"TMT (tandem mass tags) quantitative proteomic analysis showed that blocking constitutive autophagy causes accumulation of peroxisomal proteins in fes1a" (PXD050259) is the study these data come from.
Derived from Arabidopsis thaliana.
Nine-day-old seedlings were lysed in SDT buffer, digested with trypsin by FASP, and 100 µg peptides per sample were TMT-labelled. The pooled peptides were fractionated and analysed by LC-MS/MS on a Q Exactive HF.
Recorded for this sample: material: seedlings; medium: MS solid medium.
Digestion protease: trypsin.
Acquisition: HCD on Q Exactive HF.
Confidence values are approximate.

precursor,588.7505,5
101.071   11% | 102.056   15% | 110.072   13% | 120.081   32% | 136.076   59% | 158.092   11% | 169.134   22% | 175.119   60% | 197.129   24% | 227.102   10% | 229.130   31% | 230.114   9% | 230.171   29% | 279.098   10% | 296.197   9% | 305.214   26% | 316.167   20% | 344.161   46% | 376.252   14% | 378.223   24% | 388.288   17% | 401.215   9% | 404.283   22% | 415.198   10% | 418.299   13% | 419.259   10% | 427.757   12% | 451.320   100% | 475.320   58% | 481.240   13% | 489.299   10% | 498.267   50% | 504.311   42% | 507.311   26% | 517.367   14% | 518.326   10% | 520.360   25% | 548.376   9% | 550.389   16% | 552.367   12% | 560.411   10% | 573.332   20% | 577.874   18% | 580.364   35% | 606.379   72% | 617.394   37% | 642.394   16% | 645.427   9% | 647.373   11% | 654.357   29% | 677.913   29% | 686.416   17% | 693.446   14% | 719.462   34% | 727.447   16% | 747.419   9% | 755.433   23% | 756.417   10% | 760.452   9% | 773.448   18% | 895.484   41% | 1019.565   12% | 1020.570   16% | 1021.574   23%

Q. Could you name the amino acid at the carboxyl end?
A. Lysine, K.

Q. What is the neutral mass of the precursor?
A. The calculation (m/z − 1.00728) × 5 returns 2938.716 Da.

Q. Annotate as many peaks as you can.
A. imm. Q at 101.071, imm. E at 102.056, int(PVV) at 296.197, cleaved tag at 305.214, y1+ at 451.320, b2-H2O+ at 489.299, b2+ at 507.311, y9+++ at 518.326, y4++ at 520.360, y2+ at 550.389, y5++ at 577.874, b3+ at 606.379, y6++ at 642.394, y7++ at 677.913, b4+ at 719.462, y8++ at 727.447

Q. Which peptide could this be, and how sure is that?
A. [TMTpro]-TTVITQGADPVVVAEDGK[TMTpro]VK[TMTpro]
Est. probability: 99%
Probably mixed in: [TMTpro]-GGPGLSVEALEK[TMTpro] [z=3] - b2+ at 419.259, b4+ at 573.332, y2+ at 580.364, b5+ at 686.416, y3+ at 693.446, b6+ at 773.448